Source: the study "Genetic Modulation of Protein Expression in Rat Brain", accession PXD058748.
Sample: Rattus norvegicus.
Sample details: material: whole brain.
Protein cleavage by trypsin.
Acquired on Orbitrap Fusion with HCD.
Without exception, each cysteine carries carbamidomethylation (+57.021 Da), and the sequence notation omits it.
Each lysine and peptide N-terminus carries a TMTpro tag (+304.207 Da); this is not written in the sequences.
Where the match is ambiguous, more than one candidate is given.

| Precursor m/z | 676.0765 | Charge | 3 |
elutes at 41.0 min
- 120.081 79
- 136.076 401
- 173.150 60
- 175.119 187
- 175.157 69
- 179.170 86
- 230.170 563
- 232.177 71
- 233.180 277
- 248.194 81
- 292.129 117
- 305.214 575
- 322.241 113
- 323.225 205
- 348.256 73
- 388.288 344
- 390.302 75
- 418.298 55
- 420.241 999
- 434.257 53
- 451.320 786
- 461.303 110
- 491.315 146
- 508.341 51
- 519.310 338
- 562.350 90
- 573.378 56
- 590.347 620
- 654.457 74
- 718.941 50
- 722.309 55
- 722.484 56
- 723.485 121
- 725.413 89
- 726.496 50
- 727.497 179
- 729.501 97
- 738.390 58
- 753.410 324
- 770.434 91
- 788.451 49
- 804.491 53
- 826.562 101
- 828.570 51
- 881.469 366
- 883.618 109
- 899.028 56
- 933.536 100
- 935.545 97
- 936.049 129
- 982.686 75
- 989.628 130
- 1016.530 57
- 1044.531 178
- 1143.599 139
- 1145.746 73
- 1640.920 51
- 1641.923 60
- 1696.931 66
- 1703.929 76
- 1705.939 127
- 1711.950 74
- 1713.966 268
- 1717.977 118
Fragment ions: 136.076 is imm. Y, 292.129 is internal-YQ, 305.214 is tag ion, 420.241 is b1+, 451.320 is y1+, 491.315 is a2+, 519.310 is b2+, 562.350 is a3+, 573.378 is y4++, 590.347 is b3+, 718.941 is y6++, 725.413 is a4+, 753.410 is b4+, 788.451 is b8++, 881.469 is b5+, 883.618 is y2+, 982.686 is y3+, 1016.530 is a6+, 1044.531 is b6+, 1143.599 is b7+, 1145.746 is y4+
Call: DVAYQYVKK (confidence 99%)
PTMs: only the fixed ones; Elemental formula: C76[13C]21H155N15[15N]6O24; Intensity explained: 54%; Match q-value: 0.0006; Taxon: Rattus norvegicus; Measured neutral mass: 2025.208 Da